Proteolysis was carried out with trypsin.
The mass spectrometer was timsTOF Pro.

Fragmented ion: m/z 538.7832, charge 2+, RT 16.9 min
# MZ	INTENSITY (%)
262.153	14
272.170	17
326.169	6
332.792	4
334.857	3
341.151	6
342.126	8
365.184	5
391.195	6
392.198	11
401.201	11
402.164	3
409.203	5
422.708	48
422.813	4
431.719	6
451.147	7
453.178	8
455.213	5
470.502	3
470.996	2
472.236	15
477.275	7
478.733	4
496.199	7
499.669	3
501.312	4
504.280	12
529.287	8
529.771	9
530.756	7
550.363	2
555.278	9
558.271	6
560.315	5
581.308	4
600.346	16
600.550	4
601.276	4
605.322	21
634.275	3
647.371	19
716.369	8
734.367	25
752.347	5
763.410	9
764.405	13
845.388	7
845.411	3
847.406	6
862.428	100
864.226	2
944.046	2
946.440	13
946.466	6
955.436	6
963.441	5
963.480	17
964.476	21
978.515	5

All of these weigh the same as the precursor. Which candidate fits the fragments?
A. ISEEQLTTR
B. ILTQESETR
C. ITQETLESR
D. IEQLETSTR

Option C. Matched b and y ion counts: 1 for A, 1 for B, 9 for C and 1 for D.

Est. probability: 0.99
Explained peaks: 262.15: y2+, 326.17: b3-NH3+, 391.20: y3+, 422.71: y7-H2O++, 431.72: y7++, 455.21: b4-NH3+, 472.24: b4+, 504.28: y4+, 529.77: p-H2O++, 555.28: b5-H2O+, 605.32: y5+, 716.37: y6-H2O+, 734.37: y6+, 845.41: y7-NH3+, 862.43: y7+, 946.44: y8-NH3+, 963.48: y8+